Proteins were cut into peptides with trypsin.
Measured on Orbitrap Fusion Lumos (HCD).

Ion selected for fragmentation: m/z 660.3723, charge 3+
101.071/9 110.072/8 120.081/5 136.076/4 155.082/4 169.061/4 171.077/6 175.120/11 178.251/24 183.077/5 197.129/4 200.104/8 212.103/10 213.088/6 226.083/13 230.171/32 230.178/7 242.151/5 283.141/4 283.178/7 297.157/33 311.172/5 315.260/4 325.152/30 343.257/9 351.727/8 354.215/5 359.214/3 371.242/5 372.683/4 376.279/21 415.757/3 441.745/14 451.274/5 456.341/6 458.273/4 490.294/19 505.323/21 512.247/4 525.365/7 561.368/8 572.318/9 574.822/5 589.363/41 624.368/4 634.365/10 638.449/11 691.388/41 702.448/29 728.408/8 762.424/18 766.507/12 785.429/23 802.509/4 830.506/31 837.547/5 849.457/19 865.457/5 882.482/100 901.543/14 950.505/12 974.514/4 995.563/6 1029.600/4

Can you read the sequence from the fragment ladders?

Converting the precursor at m/z 660.3723 (3+) to neutral mass gives 1978.095 Da.

y series (read from the C-terminus; start 19.018, water plus a proton):
y1 376.279: +357.261 = K(+229.16)
y2 505.323: +129.044 = E
y3 634.365: +129.042 = E
y4 691.388: +57.023 = G
y5 762.424: +71.036 = A
y6 849.457: +87.033 = S
y7 950.505: +101.048 = T
The last y ion falls 1028.60 short of MH+, which corresponds to a gap, left open

Beginning at a proton (1.007), read the b ions from the N-terminus:
b1 343.257: +342.250 = L/I with the terminal +229.16
b2 490.294: +147.037 = M(+15.99)
b3 589.363: +99.069 = V
b4 702.448: +113.085 = L/I
b5 830.506: +128.058 = Q
b6 901.543: +71.037 = A
b7 1029.600: +128.057 = Q

Peptide matched to the spectrum: [TMT6plex]-LM[Oxidation]VLQAQTSAGEEK[TMT6plex], computed mass 1978.081 Da. Telling L from I takes more than these masses.

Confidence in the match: 99%
Peak assignments:
m/z 101.071: imm(Q)
m/z 230.171: cleaved tag
m/z 315.260: a1
m/z 343.257: b1
m/z 376.279: y1
m/z 490.294: b2
m/z 505.323: y2
m/z 525.365: b3-CH4SO
m/z 561.368: a3
m/z 589.363: b3
m/z 634.365: y3
m/z 638.449: b4-CH4SO
m/z 691.388: y4
m/z 702.448: b4
m/z 762.424: y5
m/z 766.507: b5-CH4SO
m/z 802.509: a5
m/z 830.506: b5
m/z 837.547: b6-CH4SO
m/z 849.457: y6
m/z 901.543: b6
m/z 950.505: y7
m/z 1029.600: b7